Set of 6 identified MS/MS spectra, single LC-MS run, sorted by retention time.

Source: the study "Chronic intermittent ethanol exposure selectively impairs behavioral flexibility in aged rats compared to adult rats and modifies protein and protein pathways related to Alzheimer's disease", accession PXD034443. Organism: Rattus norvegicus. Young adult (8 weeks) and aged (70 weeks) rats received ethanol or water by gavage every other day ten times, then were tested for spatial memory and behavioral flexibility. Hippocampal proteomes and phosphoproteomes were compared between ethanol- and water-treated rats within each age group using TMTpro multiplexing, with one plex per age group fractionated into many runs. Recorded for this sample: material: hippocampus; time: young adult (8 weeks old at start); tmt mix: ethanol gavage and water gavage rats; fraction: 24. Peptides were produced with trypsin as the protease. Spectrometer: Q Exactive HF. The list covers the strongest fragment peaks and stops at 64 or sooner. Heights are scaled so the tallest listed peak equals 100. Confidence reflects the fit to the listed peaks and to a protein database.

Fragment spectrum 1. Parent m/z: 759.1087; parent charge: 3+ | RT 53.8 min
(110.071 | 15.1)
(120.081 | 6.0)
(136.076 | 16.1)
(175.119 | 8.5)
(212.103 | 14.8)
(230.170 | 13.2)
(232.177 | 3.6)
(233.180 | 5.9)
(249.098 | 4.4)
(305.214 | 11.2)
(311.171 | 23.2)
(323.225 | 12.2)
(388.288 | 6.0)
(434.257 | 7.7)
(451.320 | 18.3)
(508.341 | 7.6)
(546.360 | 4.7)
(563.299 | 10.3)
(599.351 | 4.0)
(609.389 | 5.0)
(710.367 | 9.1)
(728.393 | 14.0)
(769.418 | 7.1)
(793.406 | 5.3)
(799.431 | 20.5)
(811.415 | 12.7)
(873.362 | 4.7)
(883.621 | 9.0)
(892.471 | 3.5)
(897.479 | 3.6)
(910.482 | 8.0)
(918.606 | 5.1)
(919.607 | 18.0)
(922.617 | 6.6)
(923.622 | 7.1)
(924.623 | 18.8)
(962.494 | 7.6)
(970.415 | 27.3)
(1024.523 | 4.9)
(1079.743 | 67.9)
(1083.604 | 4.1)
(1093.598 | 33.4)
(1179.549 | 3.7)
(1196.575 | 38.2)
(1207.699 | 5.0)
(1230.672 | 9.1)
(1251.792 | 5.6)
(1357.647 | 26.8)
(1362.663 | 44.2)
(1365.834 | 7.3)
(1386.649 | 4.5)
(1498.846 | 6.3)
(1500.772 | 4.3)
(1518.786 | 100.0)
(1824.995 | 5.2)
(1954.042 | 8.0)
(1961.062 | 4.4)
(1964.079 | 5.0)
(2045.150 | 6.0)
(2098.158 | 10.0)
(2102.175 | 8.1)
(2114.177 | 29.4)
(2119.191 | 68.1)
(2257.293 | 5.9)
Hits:
  [TMTpro]-EEFTVNGDPVK[TMTpro]K[TMTpro] (confidence 0.99)
Explained intensity: 26%
Protein's organism: Rattus norvegicus
Stretches of unproven order: G7-D8, P9-V10
Interpreted peaks: y4 1079.74, b8 1196.58, y1 451.32, b4 811.42, cleaved tag 305.21, b2 563.30, b3 710.37, y2 883.62, b5 910.48, b1 434.26, y7 1365.83, imm(F) 120.08, y6 1251.79, b4-H2O 793.41, b11 1825.00, b6 1024.52, b8-NH3 1179.55, b5-H2O 892.47

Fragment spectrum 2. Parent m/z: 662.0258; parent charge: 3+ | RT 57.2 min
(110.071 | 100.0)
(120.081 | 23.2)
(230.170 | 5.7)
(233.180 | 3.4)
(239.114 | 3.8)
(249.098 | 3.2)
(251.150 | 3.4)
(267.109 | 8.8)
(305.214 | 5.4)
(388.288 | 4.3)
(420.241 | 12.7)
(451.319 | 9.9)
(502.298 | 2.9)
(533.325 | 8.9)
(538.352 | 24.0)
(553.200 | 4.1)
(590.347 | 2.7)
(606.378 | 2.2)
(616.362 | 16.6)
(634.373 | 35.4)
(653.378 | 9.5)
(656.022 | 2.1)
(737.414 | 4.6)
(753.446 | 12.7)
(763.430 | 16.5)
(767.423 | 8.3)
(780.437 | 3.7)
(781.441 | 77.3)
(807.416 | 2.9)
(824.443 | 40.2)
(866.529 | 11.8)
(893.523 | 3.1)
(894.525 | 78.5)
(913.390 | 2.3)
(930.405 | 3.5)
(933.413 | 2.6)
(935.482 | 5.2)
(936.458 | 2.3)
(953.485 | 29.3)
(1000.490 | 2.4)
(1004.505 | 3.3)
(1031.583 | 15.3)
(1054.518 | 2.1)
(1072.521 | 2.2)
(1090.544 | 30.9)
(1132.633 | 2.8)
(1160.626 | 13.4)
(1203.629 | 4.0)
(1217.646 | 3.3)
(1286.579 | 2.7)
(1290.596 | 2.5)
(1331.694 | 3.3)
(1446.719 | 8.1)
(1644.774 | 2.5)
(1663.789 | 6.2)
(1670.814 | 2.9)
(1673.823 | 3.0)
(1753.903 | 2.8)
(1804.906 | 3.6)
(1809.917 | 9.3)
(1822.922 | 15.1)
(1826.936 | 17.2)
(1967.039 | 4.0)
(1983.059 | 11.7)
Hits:
  [TMTpro]-DLTFLHEGNDSK[TMTpro] (confidence 0.99)
Explained intensity: 82%
Protein's organism: Rattus norvegicus
Stretches of unproven order: none
Interpreted peaks: imm(H) 110.07, b5 894.53, b4 781.44, y5 824.44, b3 634.37, y7 1090.54, y6 953.49, y2 538.35, imm(F) 120.08, b3-H2O 616.36, b4-H2O 763.43, b6 1031.58, b7 1160.63, b1 420.24, a4 753.45, a5 866.53, y1 451.32, y3 653.38, b2 533.33, int(HE) 267.11, y4 767.42, b10 1446.72, cleaved tag 305.21, y6-H2O 935.48, y8 1203.63, int(HE-CO) 239.11, int(LH) 251.15, b8 1217.65, b9 1331.69, int(HE-H2O) 249.10, y5-NH3 807.42, a7 1132.63, y6-NH3 936.46, a3 606.38, prec-H2O³⁺ 656.02

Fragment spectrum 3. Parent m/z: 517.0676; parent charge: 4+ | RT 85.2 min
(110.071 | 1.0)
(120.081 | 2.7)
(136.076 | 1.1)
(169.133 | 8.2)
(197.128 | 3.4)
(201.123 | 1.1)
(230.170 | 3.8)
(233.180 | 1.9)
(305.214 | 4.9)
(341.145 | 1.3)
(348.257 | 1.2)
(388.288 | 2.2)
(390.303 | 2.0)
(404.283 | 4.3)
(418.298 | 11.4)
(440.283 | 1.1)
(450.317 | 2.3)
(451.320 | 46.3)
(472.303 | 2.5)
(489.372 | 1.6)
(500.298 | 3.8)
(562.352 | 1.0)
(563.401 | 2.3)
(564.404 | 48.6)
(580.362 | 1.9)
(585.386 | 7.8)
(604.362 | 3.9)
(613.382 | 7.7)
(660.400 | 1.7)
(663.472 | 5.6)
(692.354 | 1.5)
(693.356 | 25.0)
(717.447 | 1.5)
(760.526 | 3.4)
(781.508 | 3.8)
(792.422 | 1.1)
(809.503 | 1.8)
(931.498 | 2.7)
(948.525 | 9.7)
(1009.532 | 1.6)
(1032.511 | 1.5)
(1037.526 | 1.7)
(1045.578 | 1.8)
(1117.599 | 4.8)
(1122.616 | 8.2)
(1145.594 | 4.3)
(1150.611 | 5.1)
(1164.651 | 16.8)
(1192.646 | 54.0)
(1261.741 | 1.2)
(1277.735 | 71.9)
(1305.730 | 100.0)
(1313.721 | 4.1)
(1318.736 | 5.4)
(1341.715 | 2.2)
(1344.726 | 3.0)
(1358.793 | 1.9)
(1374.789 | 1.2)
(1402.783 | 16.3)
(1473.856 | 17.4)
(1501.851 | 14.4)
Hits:
  [TMTpro]-LC[Carbamidomethyl]DVRPFLPVLK[TMTpro] (confidence 0.99)
Explained intensity: 82%
Protein's organism: Rattus norvegicus
Stretches of unproven order: C2-D3
Interpreted peaks: b8 1305.73, a8 1277.74, b7 1192.65, y2 564.40, y1 451.32, b3 693.36, a10 1473.86, a7 1164.65, b9 1402.78, b10 1501.85, b1 418.30, b5 948.53, int(PV-CO) 169.13, y3 663.47, cleaved tag 305.21, int(VRPF) 500.30, int(PV) 197.13, y4 760.53, imm(F) 120.08, b5-NH3 931.50, a1 390.30, b6 1045.58, a9 1374.79, b4 792.42

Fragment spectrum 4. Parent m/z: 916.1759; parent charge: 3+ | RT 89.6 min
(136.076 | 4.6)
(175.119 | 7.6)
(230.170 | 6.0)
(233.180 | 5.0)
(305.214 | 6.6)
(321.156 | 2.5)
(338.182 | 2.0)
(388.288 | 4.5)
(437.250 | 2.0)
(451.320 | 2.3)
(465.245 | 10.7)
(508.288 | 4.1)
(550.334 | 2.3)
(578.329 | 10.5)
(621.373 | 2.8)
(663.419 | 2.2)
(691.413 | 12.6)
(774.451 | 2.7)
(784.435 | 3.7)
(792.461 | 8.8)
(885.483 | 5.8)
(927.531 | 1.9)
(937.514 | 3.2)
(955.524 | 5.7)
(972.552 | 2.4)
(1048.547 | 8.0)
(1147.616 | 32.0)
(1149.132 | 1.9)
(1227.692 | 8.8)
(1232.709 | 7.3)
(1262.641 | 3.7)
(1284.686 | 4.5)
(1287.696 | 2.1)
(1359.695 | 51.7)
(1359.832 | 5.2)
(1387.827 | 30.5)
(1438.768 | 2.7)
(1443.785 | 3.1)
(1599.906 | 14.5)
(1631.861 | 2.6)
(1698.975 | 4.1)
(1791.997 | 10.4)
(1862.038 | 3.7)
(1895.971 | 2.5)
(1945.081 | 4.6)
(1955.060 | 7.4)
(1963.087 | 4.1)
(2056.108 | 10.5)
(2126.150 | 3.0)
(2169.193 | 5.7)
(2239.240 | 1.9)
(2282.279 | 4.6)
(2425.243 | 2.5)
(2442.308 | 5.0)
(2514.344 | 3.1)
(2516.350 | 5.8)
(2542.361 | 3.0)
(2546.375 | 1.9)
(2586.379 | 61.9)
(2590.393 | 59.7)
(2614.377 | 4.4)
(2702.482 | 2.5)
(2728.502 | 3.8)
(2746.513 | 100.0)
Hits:
  [TMTpro]-C[Carbamidomethyl]LLTYK[TMTpro]PDVYTYLGIYR (confidence 0.99)
Explained intensity: 66%
Protein's organism: Rattus norvegicus
Stretches of unproven order: G14-I15
Interpreted peaks: prec 2746.51, y11 1359.70, y9 1147.62, b6 1387.83, b8 1599.91, b3 691.41, b1 465.25, y14 2056.11, b2 578.33, y12 1792.00, b4 792.46, y8 1048.55, y1 175.12, y13 1955.06, cleaved tag 305.21, y7 885.48, y15 2169.19, b5 955.52, a6 1359.83, y16 2282.28, imm(Y) 136.08, b11-H2O 1945.08, b11 1963.09, b9 1698.98, y4 508.29, y10 1262.64, y6 784.44, b10 1862.04, b5-H2O 937.51, b12 2126.15, y5 621.37, b4-H2O 774.45, y2-NH3 321.16, a2 550.33, a3 663.42, y2 338.18, a1 437.25, a5 927.53, b13 2239.24

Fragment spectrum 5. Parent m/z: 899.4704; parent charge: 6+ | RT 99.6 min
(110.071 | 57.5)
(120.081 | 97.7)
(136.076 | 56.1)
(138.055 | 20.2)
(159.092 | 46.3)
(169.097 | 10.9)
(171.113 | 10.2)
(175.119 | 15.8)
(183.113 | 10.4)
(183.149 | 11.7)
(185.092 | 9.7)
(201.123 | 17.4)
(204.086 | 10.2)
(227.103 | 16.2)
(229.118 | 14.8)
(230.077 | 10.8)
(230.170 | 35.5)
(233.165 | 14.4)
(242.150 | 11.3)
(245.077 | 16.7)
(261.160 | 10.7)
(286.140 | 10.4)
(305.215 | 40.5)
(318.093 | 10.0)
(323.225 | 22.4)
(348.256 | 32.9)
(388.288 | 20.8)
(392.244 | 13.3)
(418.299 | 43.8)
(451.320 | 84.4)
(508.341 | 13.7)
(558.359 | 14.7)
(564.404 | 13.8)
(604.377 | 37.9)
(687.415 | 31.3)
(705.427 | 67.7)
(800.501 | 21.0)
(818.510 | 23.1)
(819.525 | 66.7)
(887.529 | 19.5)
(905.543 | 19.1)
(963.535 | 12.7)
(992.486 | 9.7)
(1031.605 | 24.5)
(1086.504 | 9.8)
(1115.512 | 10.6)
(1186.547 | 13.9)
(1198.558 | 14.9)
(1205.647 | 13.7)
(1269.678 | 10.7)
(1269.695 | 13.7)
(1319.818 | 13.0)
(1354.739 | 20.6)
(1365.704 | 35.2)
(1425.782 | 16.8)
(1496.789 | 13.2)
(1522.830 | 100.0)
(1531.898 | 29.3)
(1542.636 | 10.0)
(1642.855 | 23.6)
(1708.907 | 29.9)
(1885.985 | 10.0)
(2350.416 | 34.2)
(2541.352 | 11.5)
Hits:
  [TMTpro]-LWTLSANDMEDDSMDLIDSDELLDPEDLK[TMTpro]K[TMTpro]PDPASLK[TMTpro] (confidence 0.90)
Explained intensity: 38%
Protein's organism: Rattus norvegicus
Stretches of unproven order: A6-D8, M9-D24, P25-K30, P31-D32, P33-S35
Interpreted peaks: y1 451.32, b3 705.43, y5 819.53, imm(W) 159.09, b1 418.30, cleaved tag 305.22, b2 604.38, y13 2350.42, b3-H2O 687.42, y7 1031.61, b4 818.51, b4-H2O 800.50, b5-H2O 887.53, b5 905.54, y2 564.40, b8 1205.65, int(PEDLK[TMTpro]K[TMTpro]) 1319.82, int(DDS) 318.09

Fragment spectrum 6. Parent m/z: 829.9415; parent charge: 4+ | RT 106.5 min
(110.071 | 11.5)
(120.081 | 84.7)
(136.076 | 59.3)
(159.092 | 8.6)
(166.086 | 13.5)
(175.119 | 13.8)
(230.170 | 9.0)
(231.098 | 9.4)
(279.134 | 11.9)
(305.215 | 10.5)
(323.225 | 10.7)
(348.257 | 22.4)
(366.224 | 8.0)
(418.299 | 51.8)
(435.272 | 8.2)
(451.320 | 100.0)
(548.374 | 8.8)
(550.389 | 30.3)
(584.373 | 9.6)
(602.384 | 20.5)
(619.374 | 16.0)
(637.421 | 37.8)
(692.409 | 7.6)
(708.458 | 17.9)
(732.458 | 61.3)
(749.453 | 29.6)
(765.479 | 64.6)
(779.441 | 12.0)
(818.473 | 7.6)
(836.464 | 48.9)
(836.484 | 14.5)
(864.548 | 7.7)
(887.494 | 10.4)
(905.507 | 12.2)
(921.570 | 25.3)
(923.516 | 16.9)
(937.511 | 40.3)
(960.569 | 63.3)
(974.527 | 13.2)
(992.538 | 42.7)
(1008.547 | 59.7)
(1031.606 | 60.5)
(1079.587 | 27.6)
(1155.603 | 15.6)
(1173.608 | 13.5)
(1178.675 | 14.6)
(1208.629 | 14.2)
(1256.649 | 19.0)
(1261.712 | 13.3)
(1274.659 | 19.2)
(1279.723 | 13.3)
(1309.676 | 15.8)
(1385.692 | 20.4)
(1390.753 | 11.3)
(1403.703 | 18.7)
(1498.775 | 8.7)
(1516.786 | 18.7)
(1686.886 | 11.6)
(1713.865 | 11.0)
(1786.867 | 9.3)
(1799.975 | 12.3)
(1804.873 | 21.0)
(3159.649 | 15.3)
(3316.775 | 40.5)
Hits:
  [TMTpro]-LPSFSSSYTELQC[Carbamidomethyl]IMYALGVGASVK[TMTpro] (confidence 0.99)
Explained intensity: 53%
Protein's organism: Rattus norvegicus
Stretches of unproven order: P2-S3, S7-Y8, Q12-C13, I14-L18
Interpreted peaks: y1 451.32, imm(F) 120.08, y5 765.48, imm(Y) 136.08, b1 418.30, b7-H2O 992.54, y3 637.42, y2 550.39, b4 749.45, y7 921.57, b13 1804.87, b3 602.38, b10-H2O 1385.69, b9 1274.66, b9-H2O 1256.65, b10 1403.70, b11 1516.79, y4 708.46, b6 923.52, b8-H2O 1155.60, b5 836.48, b8 1173.61, b6-H2O 905.51, cleaved tag 305.22, b3-H2O 584.37, int(TE) 231.10, b13-H2O 1786.87, b11-H2O 1498.78, y6 864.55, b5-H2O 818.47